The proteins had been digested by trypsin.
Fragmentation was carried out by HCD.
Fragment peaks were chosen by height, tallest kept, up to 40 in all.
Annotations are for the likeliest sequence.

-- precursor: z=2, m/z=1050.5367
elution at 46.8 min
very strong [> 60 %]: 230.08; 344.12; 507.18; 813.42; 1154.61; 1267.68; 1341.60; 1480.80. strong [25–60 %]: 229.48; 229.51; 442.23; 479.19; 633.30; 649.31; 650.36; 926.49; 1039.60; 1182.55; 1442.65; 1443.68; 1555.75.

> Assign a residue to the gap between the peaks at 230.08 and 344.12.
For a gap of 114.04, the match is asparagine (N), with residue mass 114.04.

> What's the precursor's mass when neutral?
2099.059 Da, i.e. (m/z − 1.00728) × 2.

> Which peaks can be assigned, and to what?
* 650.36 = y5
* 813.42 = y6
* 926.49 = y7
* 1039.60 = y8
* 1154.61 = y9
* 1267.68 = y10
* 1480.80 = y12
* 230.08 = b2
* 344.12 = b3
* 507.18 = b4
* 479.19 = a4
* 442.23 = int NVLD

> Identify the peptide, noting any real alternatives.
{"NDNYINVLDIIYFENLK": "99%"}

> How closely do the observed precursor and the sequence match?
theoretical_mz=1050.5360; error=+0.6 ppm.

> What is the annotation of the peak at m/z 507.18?
Peak at m/z 507.18, assigned b4: the first 4 residues (NDNY), charge 1+.

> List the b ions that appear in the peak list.
b2, b3 and b4.